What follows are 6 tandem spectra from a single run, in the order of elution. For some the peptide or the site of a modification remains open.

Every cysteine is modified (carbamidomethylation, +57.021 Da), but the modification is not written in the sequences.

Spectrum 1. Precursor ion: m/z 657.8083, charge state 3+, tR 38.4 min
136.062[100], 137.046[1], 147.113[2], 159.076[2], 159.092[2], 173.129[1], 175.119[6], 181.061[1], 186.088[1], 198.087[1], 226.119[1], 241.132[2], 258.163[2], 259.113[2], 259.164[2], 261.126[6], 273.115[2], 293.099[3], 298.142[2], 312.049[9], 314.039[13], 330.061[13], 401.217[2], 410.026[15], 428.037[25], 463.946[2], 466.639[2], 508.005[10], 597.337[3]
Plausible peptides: no reliable match
Precursor neutral mass: 1970.403 Da

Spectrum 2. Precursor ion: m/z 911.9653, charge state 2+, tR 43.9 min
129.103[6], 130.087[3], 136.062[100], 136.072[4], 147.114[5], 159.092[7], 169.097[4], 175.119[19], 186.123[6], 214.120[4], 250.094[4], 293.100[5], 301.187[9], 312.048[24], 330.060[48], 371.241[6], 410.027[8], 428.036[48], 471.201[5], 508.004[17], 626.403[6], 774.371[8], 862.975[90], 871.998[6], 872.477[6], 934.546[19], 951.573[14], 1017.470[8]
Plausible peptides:
* VGGS(ph)TYQVPVEVRPVR - 35%
* VGGSTY(ph)QVPVEVRPVR - 30%
* VGGST(ph)YQVPVEVRPVR - 20%
Too few site-determining ions to place the modification firmly.
Taxon: Klebsiella pneumoniae
Precursor neutral mass: 1821.916 Da
Fragment matches for the first candidate:
| m/z | ion |
|---|---|
| 129.103 | a2 |
| 175.119 | y1 |
| 186.123 | a3 |
| 214.120 | b3 |
| 371.241 | y3 |
| 626.403 | y5 |
| 774.371 | b8-H3PO4 |
| 862.975 | p-H3PO4++ |
| 934.546 | y8-NH3 |
| 951.573 | y8 |

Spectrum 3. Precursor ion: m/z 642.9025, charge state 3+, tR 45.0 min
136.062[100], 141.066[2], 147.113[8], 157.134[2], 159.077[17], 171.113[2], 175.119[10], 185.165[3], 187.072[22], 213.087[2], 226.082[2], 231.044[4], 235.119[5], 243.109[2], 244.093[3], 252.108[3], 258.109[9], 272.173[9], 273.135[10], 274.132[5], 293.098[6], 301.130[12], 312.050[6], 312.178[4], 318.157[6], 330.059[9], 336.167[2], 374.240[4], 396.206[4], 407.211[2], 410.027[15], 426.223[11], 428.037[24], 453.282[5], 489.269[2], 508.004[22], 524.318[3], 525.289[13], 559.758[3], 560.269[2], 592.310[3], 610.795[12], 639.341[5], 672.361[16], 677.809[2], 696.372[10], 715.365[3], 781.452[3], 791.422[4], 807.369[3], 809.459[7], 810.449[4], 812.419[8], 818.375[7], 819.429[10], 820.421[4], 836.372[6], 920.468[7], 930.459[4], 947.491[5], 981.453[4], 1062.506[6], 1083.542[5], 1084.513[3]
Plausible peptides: no confident match
Precursor neutral mass: 1925.686 Da

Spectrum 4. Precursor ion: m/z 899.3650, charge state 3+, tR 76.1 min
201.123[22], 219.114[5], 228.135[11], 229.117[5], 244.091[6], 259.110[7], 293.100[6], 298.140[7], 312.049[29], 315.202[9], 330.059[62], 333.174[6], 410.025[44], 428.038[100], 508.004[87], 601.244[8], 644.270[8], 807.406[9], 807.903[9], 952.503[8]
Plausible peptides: no reliable match
Precursor neutral mass: 2695.073 Da

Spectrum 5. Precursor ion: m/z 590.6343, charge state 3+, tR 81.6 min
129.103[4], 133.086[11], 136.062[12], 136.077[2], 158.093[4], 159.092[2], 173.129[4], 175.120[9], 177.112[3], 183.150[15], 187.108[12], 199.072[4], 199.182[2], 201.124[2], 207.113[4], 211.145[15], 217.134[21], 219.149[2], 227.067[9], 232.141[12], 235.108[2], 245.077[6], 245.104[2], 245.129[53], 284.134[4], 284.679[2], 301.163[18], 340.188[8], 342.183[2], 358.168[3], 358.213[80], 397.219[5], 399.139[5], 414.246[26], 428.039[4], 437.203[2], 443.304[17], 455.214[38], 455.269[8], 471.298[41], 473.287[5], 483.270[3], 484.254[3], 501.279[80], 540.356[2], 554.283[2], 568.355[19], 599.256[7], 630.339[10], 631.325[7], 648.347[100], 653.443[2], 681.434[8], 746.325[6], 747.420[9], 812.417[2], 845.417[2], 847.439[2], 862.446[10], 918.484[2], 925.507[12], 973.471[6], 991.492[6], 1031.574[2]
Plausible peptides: no reliable match
Precursor neutral mass: 1768.881 Da

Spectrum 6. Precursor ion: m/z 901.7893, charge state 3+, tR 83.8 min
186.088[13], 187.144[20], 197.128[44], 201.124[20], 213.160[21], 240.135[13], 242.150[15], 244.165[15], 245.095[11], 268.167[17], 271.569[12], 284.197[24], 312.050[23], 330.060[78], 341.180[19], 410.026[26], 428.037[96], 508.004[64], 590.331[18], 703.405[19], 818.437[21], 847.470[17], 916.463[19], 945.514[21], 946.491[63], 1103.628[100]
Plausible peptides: unknown
Precursor neutral mass: 2702.346 Da

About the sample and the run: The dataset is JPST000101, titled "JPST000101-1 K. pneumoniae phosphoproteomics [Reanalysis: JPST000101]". In terms of species, the sample is from Klebsiella pneumoniae. Sample details: extract: phosphopeptide enrichment. The protease used was trypsin. The instrument in this experiment was TripleTOF 5600.